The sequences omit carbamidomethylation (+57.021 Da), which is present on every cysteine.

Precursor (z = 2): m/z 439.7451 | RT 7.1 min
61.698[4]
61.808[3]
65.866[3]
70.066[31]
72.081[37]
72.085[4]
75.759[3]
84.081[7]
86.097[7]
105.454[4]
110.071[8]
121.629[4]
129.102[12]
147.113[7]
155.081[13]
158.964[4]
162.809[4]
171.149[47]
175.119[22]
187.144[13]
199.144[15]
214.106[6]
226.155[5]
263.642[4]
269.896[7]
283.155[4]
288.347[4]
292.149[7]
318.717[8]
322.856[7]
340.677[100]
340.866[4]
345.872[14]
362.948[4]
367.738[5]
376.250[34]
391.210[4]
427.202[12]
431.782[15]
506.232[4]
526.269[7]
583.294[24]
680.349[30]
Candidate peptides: {"VVPGVHDR": "98%"}
PTMs: none
Calculated mass: 877.4770 Da
Intensity explained: 65%
Bonds covered: 5 of 7
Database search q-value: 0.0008
From protein: K Homology domain-containing protein (ASPBRDRAFT_124510, A0A1L9UMA1)
Position in protein: 81-88
Measured neutral mass: 877.476 Da
Order not shown by the fragments: H6-D7
Fragment annotation: 340.68 is y6^2, 171.15 is a2, 72.08 is V immonium, 70.07 is P immonium, 680.35 is y6, 583.29 is y5, 175.12 is y1, 199.14 is b2, 155.08 is PG internal, 427.20 is y3, 110.07 is H immonium, 526.27 is y4, 292.15 is y5^2, 263.64 is y4^2, 506.23 is PGVHD internal, 391.21 is PGVH internal

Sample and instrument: Sampled organism(s): Aspergillus brasiliensis CBS 101740. The sample: strain: CBS 101740; material: conidia; treatment: pulsed light; dose: 1.24 J/cm2. Proteins were subjected to digestion with trypsin. Data acquired on Q Exactive HF.